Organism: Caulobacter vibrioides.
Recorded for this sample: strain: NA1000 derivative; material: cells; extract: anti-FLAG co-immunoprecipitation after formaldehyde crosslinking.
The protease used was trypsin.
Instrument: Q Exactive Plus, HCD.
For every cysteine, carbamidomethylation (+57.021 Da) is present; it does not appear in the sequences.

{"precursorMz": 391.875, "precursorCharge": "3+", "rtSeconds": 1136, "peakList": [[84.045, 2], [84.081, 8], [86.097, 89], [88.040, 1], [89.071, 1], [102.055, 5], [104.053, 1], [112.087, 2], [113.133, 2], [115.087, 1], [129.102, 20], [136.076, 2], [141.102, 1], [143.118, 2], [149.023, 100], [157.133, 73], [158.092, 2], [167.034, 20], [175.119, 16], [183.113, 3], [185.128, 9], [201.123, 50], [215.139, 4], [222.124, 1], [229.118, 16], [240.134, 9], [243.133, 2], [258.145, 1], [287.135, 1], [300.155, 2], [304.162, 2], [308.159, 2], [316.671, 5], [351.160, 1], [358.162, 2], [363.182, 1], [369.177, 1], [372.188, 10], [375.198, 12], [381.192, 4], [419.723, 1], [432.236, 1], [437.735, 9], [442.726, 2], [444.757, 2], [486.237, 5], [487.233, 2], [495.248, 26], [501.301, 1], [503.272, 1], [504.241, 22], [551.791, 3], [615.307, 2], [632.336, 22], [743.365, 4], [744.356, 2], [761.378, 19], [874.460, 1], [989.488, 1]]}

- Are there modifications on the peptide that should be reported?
  None.

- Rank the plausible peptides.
  AIDLEKEAER
Probability correct: 0.99
Not ruled out: none found

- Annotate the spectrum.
  84.05 (immonium E-H2O), 84.08 (immonium K-NH3), 86.10 (immonium L/I), 88.04 (immonium D), 102.06 (immonium E), 112.09 (immonium R-NH3), 157.13 (a2), 158.09 (y1-NH3), 175.12 (y1), 185.13 (b2), 201.12 (internal-ID-CO), 215.14 (internal-LE-CO), 229.12 (internal-ID), 240.13 (internal-EK-H2O), 243.13 (internal-LE), 258.15 (internal-EK), 287.14 (y2-NH3), 300.16 (b3), 304.16 (y2), 308.16 (y5-NH3^2+), 316.67 (y5^2+), 358.16 (internal-DLE), 372.19 (y6-H2O^2+), 375.20 (y3), 381.19 (y6^2+), 437.74 (y7^2+), 495.25 (y8^2+), 504.24 (y4), 551.79 (y9^2+), 615.31 (y5-NH3), 632.34 (y5), 743.37 (y6-H2O), 744.36 (y6-NH3), 761.38 (y6), 874.46 (y7), 989.49 (y8)